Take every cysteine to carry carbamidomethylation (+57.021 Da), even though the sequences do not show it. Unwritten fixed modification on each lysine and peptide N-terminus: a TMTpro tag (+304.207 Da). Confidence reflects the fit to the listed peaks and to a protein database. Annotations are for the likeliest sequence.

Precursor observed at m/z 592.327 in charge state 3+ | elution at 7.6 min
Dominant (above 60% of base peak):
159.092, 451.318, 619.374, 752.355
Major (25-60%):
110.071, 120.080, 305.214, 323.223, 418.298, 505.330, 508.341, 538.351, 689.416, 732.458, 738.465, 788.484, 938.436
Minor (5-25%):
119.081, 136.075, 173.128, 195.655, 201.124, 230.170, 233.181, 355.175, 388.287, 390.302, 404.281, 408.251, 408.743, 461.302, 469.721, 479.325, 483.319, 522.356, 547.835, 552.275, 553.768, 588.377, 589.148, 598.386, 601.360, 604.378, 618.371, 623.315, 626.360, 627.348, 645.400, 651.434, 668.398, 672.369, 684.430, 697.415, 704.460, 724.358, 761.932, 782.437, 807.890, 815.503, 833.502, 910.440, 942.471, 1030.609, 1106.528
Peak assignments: y1 +K = 451.318, y2 +S = 538.351, y3 +L = 651.434, y4 +S = 738.465, b2 +SC = 552.275, b3 +A = 623.315, b4 +E = 752.355, b5 +W = 938.436, b7-H2O = 1106.528, a4 = 724.358, a5 = 910.440, imm. W = 159.092, cleaved tag = 305.214
Hits:
1. SCAEWVSLSK	0.99
Mods: only the fixed ones
Intensity explained: 37%
Bond coverage: 8 of 9
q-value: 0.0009
Protein: ATP synthase peripheral stalk subunit d, mitochondrial (ATP5PD, O75947)
Position in protein: 100-109
Precursor neutral mass: 1773.959 Da

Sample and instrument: Biological source: Homo sapiens. The sample: run type: fraction series; material: spinal cord tissue; extract: high-pH reversed-phase peptide fraction; fraction: 05. Digestion enzyme: trypsin. The fragmentation method was HCD, and the measurements were made on Orbitrap Astral.